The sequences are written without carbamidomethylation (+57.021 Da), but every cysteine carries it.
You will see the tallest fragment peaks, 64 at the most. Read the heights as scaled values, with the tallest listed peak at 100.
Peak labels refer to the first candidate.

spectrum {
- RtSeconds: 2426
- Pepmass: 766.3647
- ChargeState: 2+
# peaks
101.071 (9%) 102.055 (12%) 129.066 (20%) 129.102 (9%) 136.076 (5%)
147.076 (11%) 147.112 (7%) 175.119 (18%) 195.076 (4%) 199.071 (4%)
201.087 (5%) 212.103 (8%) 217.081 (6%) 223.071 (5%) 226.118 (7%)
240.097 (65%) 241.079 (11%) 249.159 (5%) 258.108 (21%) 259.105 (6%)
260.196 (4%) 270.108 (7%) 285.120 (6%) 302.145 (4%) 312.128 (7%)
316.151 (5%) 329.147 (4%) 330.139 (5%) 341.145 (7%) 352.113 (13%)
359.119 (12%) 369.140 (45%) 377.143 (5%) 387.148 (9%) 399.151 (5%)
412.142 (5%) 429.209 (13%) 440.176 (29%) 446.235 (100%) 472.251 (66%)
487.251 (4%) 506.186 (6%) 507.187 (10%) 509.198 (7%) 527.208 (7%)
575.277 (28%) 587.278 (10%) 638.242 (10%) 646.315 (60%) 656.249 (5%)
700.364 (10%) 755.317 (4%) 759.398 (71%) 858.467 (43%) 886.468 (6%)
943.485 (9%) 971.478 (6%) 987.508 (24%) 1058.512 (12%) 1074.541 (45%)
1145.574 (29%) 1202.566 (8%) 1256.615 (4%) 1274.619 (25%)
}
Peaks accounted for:
101.07,Imm-Q
102.06,a(1)
175.12,y(1)
199.07,internal-SE-H2O
201.09,internal-EA
217.08,internal-SE
240.10,b(2)-H2O
241.08,b(2)-NH3
258.11,b(2)
316.15,internal-SEV
329.15,internal-QEA
369.14,b(3)-H2O
387.15,b(3)
429.21,y(4)-NH3
440.18,b(4)-H2O
446.24,y(4)
527.21,b(5)-H2O
575.28,y(5)
646.32,y(6)
656.25,b(6)-H2O
755.32,b(7)-H2O
759.40,y(7)
858.47,y(8)
987.51,y(9)
1074.54,y(10)
1145.57,y(11)
1256.62,y(12)-H2O
1274.62,y(12)
Top hit: EQEASEVLAEPSSR, 99%
Mods: none | Elemental formula: C62H102N18O27 | Monoisotopic mass: 1530.7162 Da | Mass error: -0.9 ppm | Organism: Homo sapiens

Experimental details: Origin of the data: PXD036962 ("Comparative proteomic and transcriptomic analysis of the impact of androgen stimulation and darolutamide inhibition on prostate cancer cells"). The biological material was derived from Homo sapiens. Sample conditions: strain: VCaP; material: prostate cancer cell line. Protease: trypsin. How were the spectra acquired? On Q Exactive Plus, using HCD.